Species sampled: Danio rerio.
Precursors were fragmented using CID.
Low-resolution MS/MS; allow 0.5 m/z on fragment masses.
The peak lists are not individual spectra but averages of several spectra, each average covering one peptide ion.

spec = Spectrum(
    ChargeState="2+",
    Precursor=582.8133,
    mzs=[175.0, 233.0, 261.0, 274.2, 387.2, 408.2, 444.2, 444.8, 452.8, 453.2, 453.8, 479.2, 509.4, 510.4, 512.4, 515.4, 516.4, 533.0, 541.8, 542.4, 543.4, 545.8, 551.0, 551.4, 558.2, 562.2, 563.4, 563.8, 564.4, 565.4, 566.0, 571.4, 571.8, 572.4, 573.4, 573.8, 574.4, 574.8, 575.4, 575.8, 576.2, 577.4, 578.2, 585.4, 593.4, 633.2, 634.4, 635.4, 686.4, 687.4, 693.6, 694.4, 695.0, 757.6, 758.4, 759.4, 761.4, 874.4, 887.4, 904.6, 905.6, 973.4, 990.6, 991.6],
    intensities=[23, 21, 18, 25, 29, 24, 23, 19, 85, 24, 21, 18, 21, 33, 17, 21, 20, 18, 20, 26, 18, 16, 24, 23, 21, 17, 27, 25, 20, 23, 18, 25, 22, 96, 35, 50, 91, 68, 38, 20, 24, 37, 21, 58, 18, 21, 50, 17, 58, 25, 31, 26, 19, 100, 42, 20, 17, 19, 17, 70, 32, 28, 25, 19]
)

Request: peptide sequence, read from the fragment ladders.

With a charge of 2+, the precursor at m/z 582.8133 amounts to 1163.612 Da as a neutral molecule.

For the y series, read from the C-terminus and start from water plus a proton (19.018):
y1 175.0: +156.0 = R
y2 274.2: +99.2 = V
y3 387.2: +113.0 = L/I
y4 515.4: +128.2 = K/Q
y5 572.4: +57.0 = G
y6 686.4: +114.0 = N
y7 757.6: +71.2 = A
y8 904.6: +147.0 = a gap consistent with F, or M(+15.99)
Step from the last y ion to MH+: 260.0 = a gap that fits E + M, or F + L/I, or L/I + M(+15.99), or P + Y (order open)

The b series goes from the N-terminus, and its starting value is a proton (1.007):
b ion 408.2: +407.2 = a stretch of undetermined residues
b ion 479.2: +71.0 = A
b ion 593.4: +114.2 = N
b ion 990.6: +397.2 = a stretch of undetermined residues
Final b -> MH+ less water: 156.0 = R

Result: [260.0 Da][147.0 Da]ANG(K/Q)LVR, incomplete where a mass is shown. L = Leu or Ile.

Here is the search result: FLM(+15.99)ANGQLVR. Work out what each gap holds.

- FL: calculated 260.152, observed 260.0
- M(+15.99): calculated 147.035, observed 147.0
Calculated mass 1163.612 Da; observed 1163.612 Da.

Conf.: firm
Annotation: {"y1": 175.0, "y2": 274.2, "y3": 387.2, "b3": 408.2, "y8++": 452.8, "b4": 479.2, "y9++": 509.4, "y4": 515.4, "y5": 572.4, "y5 M+1": 573.4, "precursor-H2O++": 573.8, "precursor-NH3++": 574.8, "b5": 593.4, "y6": 686.4, "y6 M+1": 687.4, "y7": 757.6, "y7 M+1": 758.4, "b7-NH3": 761.4, "b8-NH3": 874.4, "y8": 904.6, "y8 M+1": 905.6, "b9": 990.6, "b9 M+1": 991.6}